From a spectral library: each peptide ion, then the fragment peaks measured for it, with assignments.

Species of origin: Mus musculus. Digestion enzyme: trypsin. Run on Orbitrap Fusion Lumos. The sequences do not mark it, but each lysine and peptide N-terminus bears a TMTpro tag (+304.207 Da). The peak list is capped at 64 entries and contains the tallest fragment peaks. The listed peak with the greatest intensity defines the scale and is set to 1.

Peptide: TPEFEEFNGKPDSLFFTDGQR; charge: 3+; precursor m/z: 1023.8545
120.08 | 0.045 = imm F
175.12 | 0.177 = y(1)
178.30 | 0.061
227.10 | 0.072 = int PE
230.17 | 0.210
305.21 | 0.275 = intact tag
325.16 | 0.041
343.17 | 0.038 = y(3)-NH3
360.20 | 1.000 = y(3)
362.23 | 0.128
374.17 | 0.048 = int PEF
378.27 | 0.155 = a(1)
388.25 | 0.039
388.29 | 0.136
405.26 | 0.053
406.26 | 0.601 = b(1)
434.26 | 0.067
451.32 | 0.076
475.22 | 0.044 = y(4)
503.21 | 0.038 = int PEFE
548.30 | 0.030
576.27 | 0.073 = y(5)
604.37 | 0.053 = int NGK
632.25 | 0.048 = int PEFEE
632.36 | 0.124 = b(3)
723.34 | 0.075 = y(6)
751.43 | 0.042 = a(4)
779.42 | 0.078 = b(4)
850.36 | 0.045
870.41 | 0.118 = y(7)
897.43 | 0.047
908.47 | 0.073 = b(5)
965.39 | 0.049
983.50 | 0.058 = y(8)
1000.52 | 0.040 = b(12)++
1009.52 | 0.046 = a(6)
1017.52 | 0.050
1037.51 | 0.098 = b(6)
1053.50 | 0.031 = y(9)-NH3
1070.52 | 0.606 = y(9)
1185.56 | 0.070 = y(10)
1196.57 | 0.031
1219.60 | 0.044 = y(18)++
1240.59 | 0.031
1265.59 | 0.050
1282.60 | 0.706 = y(11)
1298.62 | 0.052 = b(8)
1336.58 | 0.044
1372.67 | 0.053
1382.69 | 0.071
1633.81 | 0.036
1759.96 | 0.052 = a(10)
1771.92 | 0.086 = y(13)
1787.95 | 0.097 = b(10)
1890.80 | 0.036
2046.93 | 0.221
2162.07 | 0.060 = y(16)
2647.29 | 0.032
2664.28 | 0.133 = y(20)
2710.32 | 0.048
2892.39 | 0.070
2896.40 | 0.035
2909.40 | 0.074
3052.48 | 0.040
Confidence: 99%

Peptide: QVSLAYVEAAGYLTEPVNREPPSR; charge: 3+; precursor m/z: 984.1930
113.27 | 0.081
136.08 | 0.160 = imm Y
156.81 | 0.058
167.67 | 0.055
173.10 | 0.056
175.12 | 0.267 = y(1)
178.31 | 0.121
179.45 | 0.059
188.66 | 0.057
195.44 | 0.055
214.46 | 0.063
230.17 | 0.200
233.18 | 0.099
300.15 | 0.073 = int VEA
305.21 | 0.200 = intact tag
357.73 | 0.114
402.25 | 0.136
405.28 | 0.090 = a(1)
433.27 | 0.421 = b(1)
451.32 | 0.115
456.25 | 1.000 = y(4)
483.79 | 0.096
532.34 | 0.161 = b(2)
533.82 | 0.101
548.30 | 0.070
569.23 | 0.114
585.30 | 0.101 = y(5)
619.37 | 0.108 = b(3)
633.86 | 0.109
674.38 | 0.099
704.46 | 0.101 = a(4)
732.46 | 0.139 = b(4)
779.90 | 0.076
803.49 | 0.372 = b(5)
873.92 | 0.078
886.46 | 0.489
963.52 | 0.086
966.55 | 0.240 = b(6)
969.73 | 0.072
992.53 | 0.110
1034.54 | 0.199 = y(9)-NH3
1051.56 | 0.447 = y(9)
1065.62 | 0.093 = b(7)
1075.03 | 0.120
1082.55 | 0.145
1110.56 | 0.155
1167.10 | 0.118
1221.62 | 0.094
1234.66 | 0.089
1264.62 | 0.113 = y(11)-NH3
1315.66 | 0.100
1360.69 | 0.090
1378.69 | 0.125
1395.20 | 0.093
1740.87 | 0.114
1756.88 | 0.122 = y(16)
1781.93 | 0.090
1967.70 | 0.439
2420.21 | 0.236
2496.30 | 0.223
2519.29 | 0.194
2773.39 | 0.105
2790.42 | 0.755
2933.53 | 0.196
Confidence: 99%

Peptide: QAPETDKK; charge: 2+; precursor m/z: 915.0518
112.33 | 0.045
120.97 | 0.047
138.05 | 0.066
142.20 | 0.061
149.48 | 0.063
174.02 | 0.061
179.17 | 0.080
230.17 | 0.541
233.18 | 0.246
237.13 | 0.083
290.16 | 0.080
305.21 | 0.409 = intact tag
321.21 | 0.075
322.24 | 0.151
388.29 | 0.150
405.28 | 0.150 = a(1)
420.24 | 0.873
433.27 | 0.702 = b(1)
451.32 | 0.336 = y(1)
476.31 | 0.208 = a(2)
504.31 | 0.454 = b(2)
555.31 | 0.163
583.30 | 1.000
654.38 | 0.301
656.10 | 0.098
681.93 | 0.094
682.37 | 0.790
724.49 | 0.077
769.40 | 0.392
883.62 | 0.319 = y(2)
898.44 | 0.081
946.47 | 0.252 = b(6)
967.11 | 0.094
998.64 | 0.150 = y(3)
1099.69 | 0.228 = y(4)
1164.64 | 0.088
1167.66 | 0.102
1170.67 | 0.183
1173.91 | 0.091
1325.78 | 0.639 = y(6)
1396.82 | 0.254 = y(7)
1667.95 | 0.261
Confidence: 99%